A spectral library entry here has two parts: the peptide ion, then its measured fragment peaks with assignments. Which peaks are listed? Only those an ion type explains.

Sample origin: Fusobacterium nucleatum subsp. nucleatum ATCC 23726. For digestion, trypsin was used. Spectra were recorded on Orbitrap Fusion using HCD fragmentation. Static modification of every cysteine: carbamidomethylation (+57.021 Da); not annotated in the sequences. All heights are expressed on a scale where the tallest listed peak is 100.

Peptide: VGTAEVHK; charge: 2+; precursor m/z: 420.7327
110.0715 31 immonium H
129.1025 100 a2+
130.0865 26 y1-NH3+
147.1130 30 y1+
157.0974 34 b2+
201.1238 8 int EV-CO
229.1188 3 int EV
237.1352 6 int VH
266.1618 12 y2-H2O+
284.1724 20 y2+
362.1933 4 y7-H2O++
366.1778 3 int EVH
383.2408 5 y3+
512.2839 4 y4+
583.3211 6 y5+
723.3787 4 y7-H2O+
741.3899 7 y7+
Confidence: 99%

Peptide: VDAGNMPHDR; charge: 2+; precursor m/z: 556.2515
110.0712 24 immonium H
159.0764 6 int DA-CO
175.1189 37 y1+
187.0711 8 int DA
187.1076 19 a2+
215.1026 31 b2+
235.1189 5 int PH
243.1087 11 int AGN
272.1362 7 y2-H2O+
290.1462 13 y2+
358.1355 8 int DAGN
410.1777 7 y3-NH3+
427.2051 8 y3+
497.7148 4 y9-H2O++
506.2515 6 y4-H2O+
506.7210 13 y9++
507.2274 14 y4-NH3+
524.2579 100 y4+
655.2996 24 y5+
769.3398 12 y6+
826.3622 30 y7+
880.3728 6 y8-NH3+
897.4017 25 y8+
1012.4268 26 y9+
Confidence: 99%

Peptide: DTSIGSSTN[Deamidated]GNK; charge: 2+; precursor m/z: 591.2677
129.1022 65 y1-H2O+
130.0864 39 y1-NH3+
147.1127 58 y1+
189.0870 20 a2+
199.0711 51 b2-H2O+
217.0821 32 b2+
261.1559 20 y2+
286.1035 80 b3-H2O+
318.1773 46 y3+
433.2046 42 y4+
534.2535 21 y5+
765.3384 100 y8+
Confidence: 98%